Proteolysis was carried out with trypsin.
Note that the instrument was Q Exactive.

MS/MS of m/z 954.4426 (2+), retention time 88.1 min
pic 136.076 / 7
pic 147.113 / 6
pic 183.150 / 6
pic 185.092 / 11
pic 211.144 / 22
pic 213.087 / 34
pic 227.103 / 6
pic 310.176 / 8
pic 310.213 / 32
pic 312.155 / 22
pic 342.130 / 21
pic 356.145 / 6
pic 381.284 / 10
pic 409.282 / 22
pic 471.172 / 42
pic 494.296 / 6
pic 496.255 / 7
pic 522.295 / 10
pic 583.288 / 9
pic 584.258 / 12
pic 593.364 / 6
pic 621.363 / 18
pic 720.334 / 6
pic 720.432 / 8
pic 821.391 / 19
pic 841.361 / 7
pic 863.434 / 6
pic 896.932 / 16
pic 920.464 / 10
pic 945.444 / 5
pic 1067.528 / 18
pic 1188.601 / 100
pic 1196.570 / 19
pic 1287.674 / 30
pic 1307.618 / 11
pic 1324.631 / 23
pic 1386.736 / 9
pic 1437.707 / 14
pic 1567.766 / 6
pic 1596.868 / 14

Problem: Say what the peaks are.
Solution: 147.113 = y1, 310.176 = y2, 496.255 = y3, 583.288 = y4, 821.391 = y6, 920.464 = y7, 1067.528 = y8, 1196.570 = y9, 1324.631 = y10, 1437.707 = y11, 896.932 = y14 2+, 213.087 = b2, 342.130 = b3, 471.172 = b4, 584.258 = b5, 841.361 = b7, 1307.618 = y10-NH3, 185.092 = a2, 945.444 = parent-H2O 2+, 227.103 = internal PE, 356.145 = internal PEE, 136.076 = imm Y

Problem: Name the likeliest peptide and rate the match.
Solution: DPEEIQEFVTHSWYK - confident